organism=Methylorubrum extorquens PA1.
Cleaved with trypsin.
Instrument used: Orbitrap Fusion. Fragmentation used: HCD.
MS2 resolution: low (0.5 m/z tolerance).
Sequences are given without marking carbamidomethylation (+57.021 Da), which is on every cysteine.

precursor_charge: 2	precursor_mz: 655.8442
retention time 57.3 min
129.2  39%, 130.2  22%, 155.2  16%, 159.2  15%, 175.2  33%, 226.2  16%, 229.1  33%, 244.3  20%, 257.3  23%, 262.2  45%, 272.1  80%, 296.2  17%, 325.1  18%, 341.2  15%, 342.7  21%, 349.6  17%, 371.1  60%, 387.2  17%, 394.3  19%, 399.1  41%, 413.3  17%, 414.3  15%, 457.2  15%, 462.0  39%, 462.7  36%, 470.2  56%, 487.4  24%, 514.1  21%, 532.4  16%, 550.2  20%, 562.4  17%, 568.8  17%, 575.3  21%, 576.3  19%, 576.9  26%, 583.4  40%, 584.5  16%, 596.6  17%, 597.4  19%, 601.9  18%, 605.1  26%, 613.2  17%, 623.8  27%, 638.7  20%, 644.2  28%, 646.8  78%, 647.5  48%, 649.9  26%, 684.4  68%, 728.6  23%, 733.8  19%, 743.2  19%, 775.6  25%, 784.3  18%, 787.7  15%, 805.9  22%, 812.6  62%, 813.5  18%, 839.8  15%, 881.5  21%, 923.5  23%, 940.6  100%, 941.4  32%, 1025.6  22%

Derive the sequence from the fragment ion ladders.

The uncharged mass of the precursor at m/z 655.8442 (2+) is 1309.674 Da.

y-ion ladder, read starting at the C-terminus, from H2O plus a proton (19.018):
y1 175.2: +156.2 = R
y2 262.2: +87.0 = S
y3 399.1: +136.9 = H
y4 470.2: +71.1 = A
y5 583.4: +113.2 = L/I
y6 684.4: +101.0 = T
y7 812.6: +128.2 = K/Q
y8 940.6: +128.0 = K/Q
From the final y ion to the whole peptide (MH+): 370.1 = a gap, left open

Stepping through the b ions from the N-terminus, beginning from a proton (1.007):
b? 159.2: +158.2 = maybe A + S, or G + T; order not shown
b? 272.1: +112.9 = L/I
b? 371.1: +99.0 = V

From these steps alone: [158.2 Da]LV(K/Q)(K/Q)TLAHSR. Any L could be I.

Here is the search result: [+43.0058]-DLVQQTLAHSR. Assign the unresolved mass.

158.2 Da is [+43.0058]-D, whose residues add up to 158.033.
Total: 1309.674 Da calculated, 1309.674 Da from the precursor.

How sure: 85%
Identified fragments: 159.2 = b1; 175.2 = y1; 262.2 = y2; 272.1 = b2; 342.7 = y6++; 371.1 = b3; 399.1 = y3; 470.2 = y4; 576.9 = y10++; 583.4 = y5; 584.5 = y5 M+1; 646.8 = precursor-H2O++; 684.4 = y6; 812.6 = y7; 813.5 = y7 M+1; 923.5 = y8-NH3; 940.6 = y8; 941.4 = y8 M+1